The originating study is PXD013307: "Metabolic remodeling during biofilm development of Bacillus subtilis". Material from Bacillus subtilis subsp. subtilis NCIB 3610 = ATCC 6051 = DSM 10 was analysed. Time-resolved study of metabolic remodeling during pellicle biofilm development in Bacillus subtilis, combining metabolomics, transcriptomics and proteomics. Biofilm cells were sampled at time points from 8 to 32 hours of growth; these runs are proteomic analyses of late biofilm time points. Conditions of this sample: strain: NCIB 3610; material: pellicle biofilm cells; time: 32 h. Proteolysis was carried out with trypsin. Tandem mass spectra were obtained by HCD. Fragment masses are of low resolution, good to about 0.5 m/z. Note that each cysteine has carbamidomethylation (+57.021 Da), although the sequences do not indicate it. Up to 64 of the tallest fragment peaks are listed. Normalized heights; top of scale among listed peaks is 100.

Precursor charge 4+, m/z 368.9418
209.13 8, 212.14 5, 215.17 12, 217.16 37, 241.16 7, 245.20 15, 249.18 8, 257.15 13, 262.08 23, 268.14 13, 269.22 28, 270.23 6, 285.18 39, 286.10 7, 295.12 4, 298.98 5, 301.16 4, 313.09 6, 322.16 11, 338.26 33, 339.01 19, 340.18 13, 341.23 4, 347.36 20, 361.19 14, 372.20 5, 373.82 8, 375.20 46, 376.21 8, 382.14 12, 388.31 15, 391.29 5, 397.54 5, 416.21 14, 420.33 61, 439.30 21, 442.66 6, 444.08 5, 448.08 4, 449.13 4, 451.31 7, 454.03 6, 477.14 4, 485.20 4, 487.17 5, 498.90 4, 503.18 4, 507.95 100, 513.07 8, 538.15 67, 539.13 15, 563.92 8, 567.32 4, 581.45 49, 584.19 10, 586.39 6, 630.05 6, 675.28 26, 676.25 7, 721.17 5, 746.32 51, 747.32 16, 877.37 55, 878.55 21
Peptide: LTPFHMAHYISR
Posterior probability: 99%
Also possible: none
Calculated mass: 1471.7394 Da; Error: -0.9 ppm; Bond coverage: 9 of 11; Protein match: NADPH dehydrogenase (namA, P54550); Species: Bacillus subtilis; Order not fixed by the main ion series: L1-T2, S11-R12
Interpreted peaks: 262.08 (y2); 375.20 (y3); 538.15 (y4); 675.28 (y5); 338.26 (y5^2+); 746.32 (y6); 373.82 (y6^2+); 877.37 (y7); 439.30 (y7^2+); 507.95 (y8^2+); 339.01 (y8^3+); 581.45 (y9^2+); 420.33 (y10^3+); 215.17 (b2); 376.21 (y3 iso1); 539.13 (y4 iso1); 676.25 (y5 iso1); 747.32 (y6 iso1); 878.55 (y7 iso1)